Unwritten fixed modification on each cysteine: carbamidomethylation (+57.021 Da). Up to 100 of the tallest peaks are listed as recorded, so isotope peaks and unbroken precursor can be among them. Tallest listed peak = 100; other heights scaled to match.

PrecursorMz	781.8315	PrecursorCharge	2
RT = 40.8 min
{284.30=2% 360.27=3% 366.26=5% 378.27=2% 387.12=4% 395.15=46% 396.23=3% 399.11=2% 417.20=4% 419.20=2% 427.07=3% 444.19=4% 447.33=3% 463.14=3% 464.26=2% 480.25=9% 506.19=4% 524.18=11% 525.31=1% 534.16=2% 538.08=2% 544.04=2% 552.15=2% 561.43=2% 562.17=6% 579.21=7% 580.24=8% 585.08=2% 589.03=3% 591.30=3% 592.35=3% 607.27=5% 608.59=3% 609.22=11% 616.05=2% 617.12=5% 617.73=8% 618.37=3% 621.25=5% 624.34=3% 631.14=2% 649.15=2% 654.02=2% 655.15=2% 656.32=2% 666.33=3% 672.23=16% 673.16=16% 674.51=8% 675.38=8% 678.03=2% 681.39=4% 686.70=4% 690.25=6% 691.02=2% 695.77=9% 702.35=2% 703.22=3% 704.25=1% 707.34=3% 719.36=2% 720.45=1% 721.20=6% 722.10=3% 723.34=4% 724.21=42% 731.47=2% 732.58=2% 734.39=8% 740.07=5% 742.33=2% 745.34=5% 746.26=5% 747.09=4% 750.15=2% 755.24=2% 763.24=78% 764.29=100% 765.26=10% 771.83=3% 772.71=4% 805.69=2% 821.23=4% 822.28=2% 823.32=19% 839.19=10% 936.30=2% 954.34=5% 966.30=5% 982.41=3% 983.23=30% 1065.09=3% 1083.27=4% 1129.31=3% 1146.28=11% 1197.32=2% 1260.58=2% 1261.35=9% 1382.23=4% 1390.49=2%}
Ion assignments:
ion	m/z
y3 +GQR[+6.0201]	366.26
y4 +N	480.25
y5 +E	609.22
y6 +D	724.21
y7 +V	823.32
y8 +C	983.23
y9 +Y	1146.28
y10 +D	1261.35
y11^2 +E	695.77
b4	417.20
b5 +Y	580.24
b6 +C	740.07
b7 +V	839.19
b8 +D	954.34
b9 +E	1083.27
b10 +N	1197.32
y4-NH3	463.14
y8-NH3	966.30
y9-NH3	1129.31
b5-H2O	562.17
b7-H2O	821.23
b8-H2O	936.30
b7-H2O M+1	822.28
Top candidate: TAEDYCVDENGQR[+6.0201]
Posterior probability: 99%
Modifications: a heavy SILAC label on R13 | Chemical formula: C55[13C]6H93N19O27S | Calculated mass: 1561.6410 Da | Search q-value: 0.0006 | Source protein: Long-chain-fatty-acid--CoA ligase 4 (Acsl4, Q9QUJ7) | Protein's organism: Mus musculus | Neutral mass: 1561.648 Da

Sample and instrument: Source organism: Mus musculus. Experimental condition: strain: TtT/GF; material: cultured cells; silac mix: vehicle (light) and SB431542 TGFβ receptor I inhibitor (heavy); fraction: fraction 1. Digested with trypsin. The data come from LTQ Orbitrap. The fragment scans are low resolution (about ±0.5 m/z).